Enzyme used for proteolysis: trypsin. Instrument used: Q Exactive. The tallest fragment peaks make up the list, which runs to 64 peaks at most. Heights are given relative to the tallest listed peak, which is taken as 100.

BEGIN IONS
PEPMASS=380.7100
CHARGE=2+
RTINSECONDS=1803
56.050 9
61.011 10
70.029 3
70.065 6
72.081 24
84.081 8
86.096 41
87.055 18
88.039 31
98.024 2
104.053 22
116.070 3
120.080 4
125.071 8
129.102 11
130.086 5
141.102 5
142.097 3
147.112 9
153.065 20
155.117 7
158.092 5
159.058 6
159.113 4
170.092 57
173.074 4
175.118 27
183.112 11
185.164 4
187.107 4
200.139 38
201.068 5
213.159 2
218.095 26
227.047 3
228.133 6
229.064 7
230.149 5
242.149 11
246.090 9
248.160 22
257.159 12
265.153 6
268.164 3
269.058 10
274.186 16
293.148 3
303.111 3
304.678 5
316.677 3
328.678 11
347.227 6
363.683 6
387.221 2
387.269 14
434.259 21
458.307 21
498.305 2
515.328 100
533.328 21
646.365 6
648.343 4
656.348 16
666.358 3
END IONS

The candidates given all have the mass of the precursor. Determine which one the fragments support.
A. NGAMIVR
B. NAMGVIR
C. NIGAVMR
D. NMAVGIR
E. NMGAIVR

The answer is E, NMGAIVR.

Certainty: high, 99%
Labelled peaks: 72.08 imm V; 86.10 imm L/I; 87.06 a1; 104.05 imm M; 158.09 y1-NH3; 175.12 y1; 185.16 int. IV-CO; 213.16 int. IV; 218.10 a2; 229.06 b2-NH3; 242.15 int. GAI; 246.09 b2; 257.16 y2-NH3; 274.19 y2; 303.11 b3; 387.27 y3; 458.31 y4; 498.31 y5-NH3; 515.33 y5; 646.37 y6